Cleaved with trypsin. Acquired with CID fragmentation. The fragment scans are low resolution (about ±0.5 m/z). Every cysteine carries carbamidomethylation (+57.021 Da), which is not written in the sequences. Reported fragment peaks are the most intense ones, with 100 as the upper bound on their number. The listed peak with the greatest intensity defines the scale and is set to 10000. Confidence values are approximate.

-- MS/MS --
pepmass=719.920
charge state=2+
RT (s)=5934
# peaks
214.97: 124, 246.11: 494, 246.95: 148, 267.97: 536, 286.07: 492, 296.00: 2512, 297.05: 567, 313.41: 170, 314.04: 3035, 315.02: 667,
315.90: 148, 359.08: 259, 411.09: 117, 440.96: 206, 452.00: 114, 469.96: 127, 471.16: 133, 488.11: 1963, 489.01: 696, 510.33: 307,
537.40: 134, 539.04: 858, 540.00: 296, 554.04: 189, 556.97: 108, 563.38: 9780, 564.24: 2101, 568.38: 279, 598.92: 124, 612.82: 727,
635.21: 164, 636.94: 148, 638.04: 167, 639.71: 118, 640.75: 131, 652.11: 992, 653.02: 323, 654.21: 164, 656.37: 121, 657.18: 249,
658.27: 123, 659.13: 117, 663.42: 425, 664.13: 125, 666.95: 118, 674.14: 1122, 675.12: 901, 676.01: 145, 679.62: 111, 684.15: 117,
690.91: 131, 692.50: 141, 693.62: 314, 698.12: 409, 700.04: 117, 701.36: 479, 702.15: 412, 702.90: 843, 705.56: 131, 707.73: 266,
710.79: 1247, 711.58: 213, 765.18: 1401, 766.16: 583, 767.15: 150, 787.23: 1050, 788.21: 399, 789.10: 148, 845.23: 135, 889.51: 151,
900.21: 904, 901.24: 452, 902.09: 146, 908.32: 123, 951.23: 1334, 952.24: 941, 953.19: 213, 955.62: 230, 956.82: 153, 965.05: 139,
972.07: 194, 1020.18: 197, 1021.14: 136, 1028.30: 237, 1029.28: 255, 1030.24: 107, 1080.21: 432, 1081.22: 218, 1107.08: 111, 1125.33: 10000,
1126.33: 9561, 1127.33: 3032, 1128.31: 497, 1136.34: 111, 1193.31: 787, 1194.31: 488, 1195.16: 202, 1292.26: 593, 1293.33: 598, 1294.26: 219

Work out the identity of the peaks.
ion	m/z
y3 +IVK	359.08
y4 +E	488.11
y5 +W	674.14
y6 +I	787.23
y7 +L	900.21
y9 +GA	1028.30
y10 +P	1125.33
y10²⁺	563.38
y11²⁺ +V	612.82
b3 +[Acetyl]-ATV	314.04
b6 +PGA	539.04
b7 +L	652.11
b8 +I	765.18
b9 +W	951.23
b10 +E	1080.21
b11 +I	1193.31
y5-NH3	657.18
b3-H2O	296.00
a3	286.07
precursor-H2O²⁺	710.79
y4 iso1	489.01
b6 iso1	540.00
b7 iso1	653.02
y5-NH3 iso1	658.27
b8 iso1	766.16
y6 iso1	788.21
y7 iso1	901.24
b9 iso1	952.24
b10 iso1	1081.22
b11 iso1	1194.31

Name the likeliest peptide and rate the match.
* [Acetyl]-ATVPGALIWEIVK [99%]

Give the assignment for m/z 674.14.
You are looking at y5 at m/z 674.14, which corresponds to the last 5 residues (WEIVK), charge 1+.